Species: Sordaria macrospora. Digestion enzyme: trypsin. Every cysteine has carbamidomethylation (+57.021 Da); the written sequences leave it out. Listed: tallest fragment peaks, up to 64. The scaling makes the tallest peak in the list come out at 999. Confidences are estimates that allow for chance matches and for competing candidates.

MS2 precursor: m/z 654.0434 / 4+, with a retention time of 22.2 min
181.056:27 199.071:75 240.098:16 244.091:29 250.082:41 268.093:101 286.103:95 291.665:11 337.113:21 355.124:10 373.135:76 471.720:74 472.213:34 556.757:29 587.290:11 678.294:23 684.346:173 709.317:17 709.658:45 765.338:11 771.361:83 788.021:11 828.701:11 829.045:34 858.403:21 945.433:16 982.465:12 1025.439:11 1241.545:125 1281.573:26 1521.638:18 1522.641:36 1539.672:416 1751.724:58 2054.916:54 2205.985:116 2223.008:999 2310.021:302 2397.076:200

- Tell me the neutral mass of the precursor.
  Applying (m/z − 1.00728) × 4 yields 2612.144 Da.

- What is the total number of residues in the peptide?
  23 residues.

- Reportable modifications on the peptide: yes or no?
  Yes. The peptide carries the following: acetylation on the N-terminus.

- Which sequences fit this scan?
  [Acetyl]-SSSSPAFRPDPSNPSDCAENHRR
Confidence: near certain

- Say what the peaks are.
  199.071 (b2-H2O); 244.091 (int. EN); 286.103 (b3-H2O); 291.665 (y4^2+); 373.135 (b4-H2O); 471.720 (y7^2+); 678.294 (y11^2+); 684.346 (int. PAFRPD); 709.317 (y18^3+); 828.701 (y22^3+); 945.433 (y16-H2O^2+); 1241.545 (y10); 1521.638 (y13-H2O); 1522.641 (y13-NH3); 1539.672 (y13); 1751.724 (y15); 2054.916 (y17); 2205.985 (y19-NH3); 2223.008 (y19); 2310.021 (y20); 2397.076 (y21)

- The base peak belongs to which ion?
  m/z 2223.008, ion y19, the last 19 residues (PAFRPDPSNPSDCAENHRR), charge 1+.

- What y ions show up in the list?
  y4, y7, y10, y11, y13, y15, y17, y18, y19, y20, y21 and y22.